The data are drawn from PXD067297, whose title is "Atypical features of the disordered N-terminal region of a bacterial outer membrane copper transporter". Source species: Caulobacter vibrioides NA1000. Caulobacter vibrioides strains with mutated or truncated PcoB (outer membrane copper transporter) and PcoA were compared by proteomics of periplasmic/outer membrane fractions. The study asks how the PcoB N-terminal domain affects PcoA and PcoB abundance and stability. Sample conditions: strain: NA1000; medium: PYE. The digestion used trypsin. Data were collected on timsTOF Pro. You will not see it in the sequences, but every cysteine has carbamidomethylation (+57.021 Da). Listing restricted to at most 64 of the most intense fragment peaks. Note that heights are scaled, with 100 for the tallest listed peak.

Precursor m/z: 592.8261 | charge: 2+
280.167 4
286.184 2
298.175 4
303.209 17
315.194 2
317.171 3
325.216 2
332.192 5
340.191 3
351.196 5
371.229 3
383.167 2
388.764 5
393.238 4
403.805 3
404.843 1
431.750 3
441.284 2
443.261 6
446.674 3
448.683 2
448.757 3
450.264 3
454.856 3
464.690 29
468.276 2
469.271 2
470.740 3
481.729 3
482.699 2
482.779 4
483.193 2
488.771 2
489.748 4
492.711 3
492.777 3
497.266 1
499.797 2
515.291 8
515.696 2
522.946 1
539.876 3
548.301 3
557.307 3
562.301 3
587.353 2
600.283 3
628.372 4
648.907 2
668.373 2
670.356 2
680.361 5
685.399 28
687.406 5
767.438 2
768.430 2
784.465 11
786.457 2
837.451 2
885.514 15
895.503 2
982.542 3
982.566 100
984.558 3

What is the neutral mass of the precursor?
1183.638 Da, where the mass equals 2 times (m/z − 1.00728).

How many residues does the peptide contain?
Peptide length = 11 residues.

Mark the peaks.
int PTV-H2O	280.17
y2-NH3	286.18
int PTV	298.18
y2	303.21
int TVGL	371.23
y8^2+	443.26
y9-H2O^2+	482.78
y4	515.29
y10-H2O^2+	548.30
y10^2+	557.31
y5	628.37
y6-NH3	668.37
b7	670.36
y6	685.40
y7-NH3	767.44
y7	784.47
y8	885.51
y9	982.57

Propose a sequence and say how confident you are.
AMPTVGLPDKR
Probability correct: 99%
Runners-up: n/a

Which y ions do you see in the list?
y2, y4, y5, y6, y7, y8, y9 and y10.

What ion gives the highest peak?
The ion observed at m/z 982.566 is y9. It represents the last 9 residues (PTVGLPDKR), charge 1+.

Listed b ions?
b7.